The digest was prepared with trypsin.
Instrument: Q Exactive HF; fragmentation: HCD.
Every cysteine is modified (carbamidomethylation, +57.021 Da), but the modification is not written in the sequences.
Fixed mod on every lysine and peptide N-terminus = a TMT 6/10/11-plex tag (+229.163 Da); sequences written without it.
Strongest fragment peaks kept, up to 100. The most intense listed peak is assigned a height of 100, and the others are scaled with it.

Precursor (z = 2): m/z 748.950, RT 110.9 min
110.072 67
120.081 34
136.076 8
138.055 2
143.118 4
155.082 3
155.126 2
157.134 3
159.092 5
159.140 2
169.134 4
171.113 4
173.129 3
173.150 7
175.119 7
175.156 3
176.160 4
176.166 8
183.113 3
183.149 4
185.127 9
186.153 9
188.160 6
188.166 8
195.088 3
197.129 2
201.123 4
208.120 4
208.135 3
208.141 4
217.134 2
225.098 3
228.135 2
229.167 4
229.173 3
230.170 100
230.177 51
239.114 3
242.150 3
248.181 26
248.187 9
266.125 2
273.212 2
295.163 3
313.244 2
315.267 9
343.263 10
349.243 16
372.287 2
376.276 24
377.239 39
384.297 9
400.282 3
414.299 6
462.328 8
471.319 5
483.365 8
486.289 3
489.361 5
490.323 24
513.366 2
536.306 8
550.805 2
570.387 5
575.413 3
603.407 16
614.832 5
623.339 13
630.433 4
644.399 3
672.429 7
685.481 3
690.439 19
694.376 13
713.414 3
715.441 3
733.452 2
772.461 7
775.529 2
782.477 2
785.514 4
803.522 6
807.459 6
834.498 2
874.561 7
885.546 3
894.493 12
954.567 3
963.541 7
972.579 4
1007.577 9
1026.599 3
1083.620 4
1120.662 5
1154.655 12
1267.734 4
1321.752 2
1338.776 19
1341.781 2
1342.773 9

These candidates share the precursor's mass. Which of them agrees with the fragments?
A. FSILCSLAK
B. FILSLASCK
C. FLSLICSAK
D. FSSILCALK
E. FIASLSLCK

Option B: FILSLASCK. The counts of b and y ions that match are 5 for A, 14 for B, 10 for C, 4 for D and 6 for E.

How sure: almost certain, 99%
Peak labels: cleaved tag at 230.170, b1 at 377.239, immonium F at 120.081, y1 at 376.276, b2 at 490.323, b4 at 690.439, a1 at 349.243, b3 at 603.407, y4 at 694.376, y3 at 623.339, y6 at 894.493, y7 at 1007.577, y2 at 536.306, a2 at 462.328, b4-H2O at 672.429, b6 at 874.561, b5 at 803.522, y5 at 807.459, y8 at 1120.662, b5-H2O at 785.514, a3 at 575.413, a5 at 775.529